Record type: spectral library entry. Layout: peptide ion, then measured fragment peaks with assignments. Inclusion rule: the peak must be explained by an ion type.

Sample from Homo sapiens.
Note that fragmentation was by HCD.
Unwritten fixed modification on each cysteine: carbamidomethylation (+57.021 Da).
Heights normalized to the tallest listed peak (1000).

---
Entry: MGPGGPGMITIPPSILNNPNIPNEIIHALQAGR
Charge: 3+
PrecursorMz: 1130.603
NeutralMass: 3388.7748
ms2:
- [212.10, 169, "int. NP"]
- [303.18, 50, "y3"]
- [325.18, 44, "int. PNI"]
- [395.23, 49, "int. IPPS"]
- [399.21, 48, "int. PGMI"]
- [400.16, 87, "b5"]
- [431.23, 43, "y4"]
- [497.22, 77, "b6"]
- [508.31, 56, "int. PPSIL"]
- [536.23, 41, "b7-H2O"]
- [544.32, 73, "y5"]
- [554.24, 38, "b7"]
- [613.34, 43, "int. PGMITI"]
- [615.36, 115, "y6"]
- [659.86, 214, "y12++"]
- [667.27, 55, "b8-H2O"]
- [685.28, 74, "b8"]
- [716.40, 48, "y13++"]
- [752.42, 178, "y7"]
- [780.35, 84, "b9-H2O"]
- [798.36, 125, "b9"]
- [821.96, 102, "y15++"]
- [822.46, 128, "y15++ isotope"]
- [865.50, 104, "y8"]
- [878.98, 39, "y16++"]
- [881.40, 98, "b10-H2O"]
- [899.41, 62, "b10"]
- [978.58, 41, "y9"]
- [994.48, 233, "b11-H2O"]
- [1012.50, 374, "b11"]
- [1181.14, 145, "y22-NH3++"]
- [1189.65, 1000, "y22++"]
- [1221.66, 37, "y11"]
- [1296.71, 72, "y24++"]
- [1318.72, 725, "y12"]
- [1353.26, 48, "y25++"]
- [1495.79, 39, "y28++"]
- [1642.91, 185, "y15"]
Chance of being right: 0.99

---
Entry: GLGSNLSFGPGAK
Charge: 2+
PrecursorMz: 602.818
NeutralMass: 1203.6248
ms2:
- [120.08, 69, "immonium F"]
- [129.10, 102, "y1-H2O"]
- [130.09, 53, "y1-NH3"]
- [143.12, 742, "a2"]
- [145.06, 64, "int. GS"]
- [147.11, 124, "y1"]
- [155.08, 30, "int. GP"]
- [171.11, 361, "b2"]
- [200.14, 71, "a3"]
- [202.08, 51, "int. SN"]
- [218.15, 50, "y2"]
- [228.13, 176, "b3"]
- [241.09, 30, "int. GSN-H2O"]
- [259.10, 108, "int. GSN"]
- [275.17, 48, "y3"]
- [283.14, 65, "int. GPGA"]
- [297.16, 48, "b4-H2O"]
- [315.16, 95, "b4"]
- [372.19, 44, "int. LGSN"]
- [372.23, 327, "y4"]
- [412.18, 126, "b5-NH3"]
- [429.25, 520, "y5"]
- [508.77, 50, "y11-H2O++"]
- [509.26, 54, "y11-NH3++"]
- [525.27, 48, "b6-NH3"]
- [542.29, 44, "b6"]
- [576.31, 388, "y6"]
- [594.31, 151, "precursor-NH3++"]
- [645.34, 29, "y7-H2O"]
- [663.35, 1000, "y7"]
- [776.43, 359, "y8"]
- [872.46, 27, "y9-H2O"]
- [890.47, 338, "y9"]
- [977.51, 142, "y10"]
- [1016.52, 56, "y11-H2O"]
- [1017.50, 128, "y11-NH3"]
- [1034.53, 587, "y11"]
Chance of being right: 0.99

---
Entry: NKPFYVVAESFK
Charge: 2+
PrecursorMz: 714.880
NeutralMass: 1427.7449
ms2:
- [120.08, 173, "immonium F"]
- [129.10, 708, "y1-H2O"]
- [130.09, 81, "y1-NH3"]
- [136.08, 192, "immonium Y"]
- [147.11, 106, "y1"]
- [225.13, 92, "b2-H2O"]
- [226.12, 397, "b2-NH3"]
- [243.14, 104, "b2"]
- [294.18, 79, "y2"]
- [381.21, 38, "y3"]
- [408.19, 151, "int. PFY"]
- [507.26, 116, "int. PFYV"]
- [581.29, 158, "y5"]
- [593.81, 113, "y10++"]
- [606.32, 100, "int. PFYVV"]
- [657.85, 36, "y11++"]
- [677.37, 85, "int. PFYVVA"]
- [680.36, 152, "y6"]
- [706.37, 104, "precursor-NH3++"]
- [779.43, 115, "y7"]
- [924.47, 41, "y8-H2O"]
- [942.49, 169, "y8"]
- [1089.57, 147, "y9"]
- [1186.61, 1000, "y10"]
Chance of being right: 0.99

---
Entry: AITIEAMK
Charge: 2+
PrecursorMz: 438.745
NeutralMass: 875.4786
ms2:
- [129.10, 91, "y1-H2O"]
- [130.09, 58, "y1-NH3"]
- [147.11, 91, "y1"]
- [157.13, 964, "a2"]
- [185.13, 231, "b2"]
- [187.14, 150, "int. IT-CO"]
- [197.13, 22, "int. IT-H2O"]
- [201.09, 31, "int. EA"]
- [215.14, 119, "int. IT"]
- [243.13, 21, "int. IE"]
- [268.16, 13, "b3-H2O"]
- [278.15, 113, "y2"]
- [286.17, 34, "b3"]
- [314.17, 26, "int. IEA"]
- [344.18, 83, "int. TIE"]
- [346.68, 10, "y6++"]
- [349.19, 143, "y3"]
- [394.22, 37, "y7-H2O++"]
- [403.23, 11, "y7++"]
- [415.22, 154, "int. TIEA"]
- [429.74, 68, "precursor-H2O++"]
- [460.22, 50, "y4-H2O"]
- [478.23, 213, "y4"]
- [591.32, 151, "y5"]
- [692.36, 1000, "y6"]
- [805.45, 25, "y7"]
Chance of being right: 0.99